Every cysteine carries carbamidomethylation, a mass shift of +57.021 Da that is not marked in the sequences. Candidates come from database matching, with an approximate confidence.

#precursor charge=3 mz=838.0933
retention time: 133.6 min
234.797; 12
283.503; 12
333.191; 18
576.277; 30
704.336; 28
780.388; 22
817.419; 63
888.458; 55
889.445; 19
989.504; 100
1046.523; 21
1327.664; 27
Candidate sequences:
1. GGGNPLQGVMGSLGGLQTAIQNEWK - probable, 90%
PTMs: none | Molecular formula: C108H174N32O35S | Error: +1.6 ppm | Bond coverage: 6 of 24 | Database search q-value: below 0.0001 | Neutral mass: 2511.258 Da | Order not shown by the fragments: G1-Q17, N22-E23, W24-K25
What each peak is: y2 at 333.191, y4 at 576.277, y5 at 704.336, y6 at 817.419, y7 at 888.458, y8 at 989.504, y12-NH3 at 1327.664

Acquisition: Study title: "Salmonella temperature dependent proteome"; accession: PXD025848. Species sampled: Salmonella enterica subsp. enterica serovar Typhimurium str. 14028S. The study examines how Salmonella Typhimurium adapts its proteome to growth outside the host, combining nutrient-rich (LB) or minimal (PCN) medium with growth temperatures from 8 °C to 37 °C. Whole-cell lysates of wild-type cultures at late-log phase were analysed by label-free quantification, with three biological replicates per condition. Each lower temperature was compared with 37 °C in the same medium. Sample details: strain: 14028s (NCTC 12023); genotype: wild type; material: whole cell lysate; treatment: growth temperature 20 °C; medium: LB medium. Protein digestion was performed with trypsin. Recorded on Q Exactive.